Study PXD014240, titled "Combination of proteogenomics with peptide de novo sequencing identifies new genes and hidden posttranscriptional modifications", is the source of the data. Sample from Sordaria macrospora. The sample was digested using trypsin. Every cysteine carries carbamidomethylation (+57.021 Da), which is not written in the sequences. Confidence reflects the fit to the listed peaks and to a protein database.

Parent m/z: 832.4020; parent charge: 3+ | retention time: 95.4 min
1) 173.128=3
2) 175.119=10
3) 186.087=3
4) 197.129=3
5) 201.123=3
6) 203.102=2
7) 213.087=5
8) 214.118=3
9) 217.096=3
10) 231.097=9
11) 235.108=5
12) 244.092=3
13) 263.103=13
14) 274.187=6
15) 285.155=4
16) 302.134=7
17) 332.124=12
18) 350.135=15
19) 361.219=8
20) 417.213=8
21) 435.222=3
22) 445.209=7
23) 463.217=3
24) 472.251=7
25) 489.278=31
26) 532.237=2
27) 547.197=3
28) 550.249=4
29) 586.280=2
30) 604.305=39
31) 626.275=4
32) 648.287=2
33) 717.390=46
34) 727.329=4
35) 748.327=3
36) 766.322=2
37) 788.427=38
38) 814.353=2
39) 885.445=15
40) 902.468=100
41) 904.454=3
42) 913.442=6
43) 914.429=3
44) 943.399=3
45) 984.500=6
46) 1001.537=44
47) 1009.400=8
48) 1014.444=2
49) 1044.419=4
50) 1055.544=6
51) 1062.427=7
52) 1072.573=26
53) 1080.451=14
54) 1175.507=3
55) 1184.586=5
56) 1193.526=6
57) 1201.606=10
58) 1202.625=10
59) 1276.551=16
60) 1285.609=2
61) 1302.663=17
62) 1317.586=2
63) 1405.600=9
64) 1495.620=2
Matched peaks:
175.119: y1
274.187: y2
361.219: y3
489.278: y4
604.305: y5
717.390: y6
788.427: y7
902.468: y8
1001.537: y9
1072.573: y10
1201.606: y11
1302.663: y12
263.103: b2
350.135: b3
463.217: b4
550.249: b5
766.322: b7
1080.451: b10
1193.526: b11
472.251: y4-NH3
885.445: y8-NH3
1055.544: y10-NH3
1184.586: y11-NH3
332.124: b3-H2O
445.209: b4-H2O
532.237: b5-H2O
1062.427: b10-H2O
1405.600: b13-H2O
235.108: a2
435.222: a4
173.128: internal SL-CO
186.087: internal NA
201.123: internal SL
203.102: internal TE-CO
213.087: internal TE-H2O
214.118: internal VN
231.097: internal TE
244.092: internal DQ
285.155: internal AVN
302.134: internal TEA
Proposed sequence: FDSLSTDQDALTEAVNALDQSVR
Confidence: 99%
Calculated monoisotopic mass: 2494.1823 Da; Precursor mass error: +0.7 ppm; Bonds covered: 18 of 22; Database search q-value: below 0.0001; Protein: assimilatory sulfite reductase (NADPH) (SMACR_00661, A0A8S8ZWQ2); Location: 552-574; Organism: Sordaria macrospora; Observed mass: 2494.184 Da; Residues whose order the peaks leave open: F1-D2, T6-D7, Q8-A10